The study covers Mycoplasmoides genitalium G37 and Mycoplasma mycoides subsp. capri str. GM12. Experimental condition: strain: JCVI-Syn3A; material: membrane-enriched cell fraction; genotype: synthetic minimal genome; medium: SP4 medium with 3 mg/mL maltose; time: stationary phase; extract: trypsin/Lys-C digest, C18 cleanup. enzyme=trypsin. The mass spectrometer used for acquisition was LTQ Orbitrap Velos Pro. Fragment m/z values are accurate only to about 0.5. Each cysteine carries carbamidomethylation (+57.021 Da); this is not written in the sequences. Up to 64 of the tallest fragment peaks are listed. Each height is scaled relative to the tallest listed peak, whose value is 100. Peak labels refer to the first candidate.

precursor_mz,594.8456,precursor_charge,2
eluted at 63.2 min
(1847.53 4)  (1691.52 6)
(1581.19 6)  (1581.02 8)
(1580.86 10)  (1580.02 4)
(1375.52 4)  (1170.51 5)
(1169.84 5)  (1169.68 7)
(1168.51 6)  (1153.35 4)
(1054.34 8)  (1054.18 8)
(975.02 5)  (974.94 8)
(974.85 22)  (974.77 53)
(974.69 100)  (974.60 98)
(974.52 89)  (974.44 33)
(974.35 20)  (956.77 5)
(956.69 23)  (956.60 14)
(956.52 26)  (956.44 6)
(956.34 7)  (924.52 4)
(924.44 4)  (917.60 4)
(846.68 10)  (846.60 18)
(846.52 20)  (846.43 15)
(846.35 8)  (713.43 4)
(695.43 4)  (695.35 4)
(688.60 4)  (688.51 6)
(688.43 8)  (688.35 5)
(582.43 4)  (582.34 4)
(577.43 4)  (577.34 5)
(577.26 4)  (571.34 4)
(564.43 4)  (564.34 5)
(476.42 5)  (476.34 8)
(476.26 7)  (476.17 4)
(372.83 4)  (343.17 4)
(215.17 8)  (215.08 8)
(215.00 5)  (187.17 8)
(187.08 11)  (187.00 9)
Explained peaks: [(187.08, "a2"), (215.08, "b2"), (343.17, "b4"), (476.34, "y4"), (571.34, "y5-H2O"), (582.34, "b7-H2O"), (688.43, "y6"), (695.43, "b8-H2O"), (713.43, "b8"), (846.52, "y8"), (917.60, "y9"), (956.52, "y10-H2O"), (974.69, "y10")]
Match: TIGAGTVISIEK
Probability correct: 90%
Mods: none
Chemical formula: C52H93N13O18
Theoretical neutral mass: 1187.6762 Da
Mass error: +0.4 ppm
Intensity explained: 25%
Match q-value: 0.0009
Source protein: Elongation factor Tu (tuf, Q6MU81)
Precursor neutral mass: 1187.677 Da
Residues the ladder does not order: T1-I2, G5-T6, V7-I8, S9-K12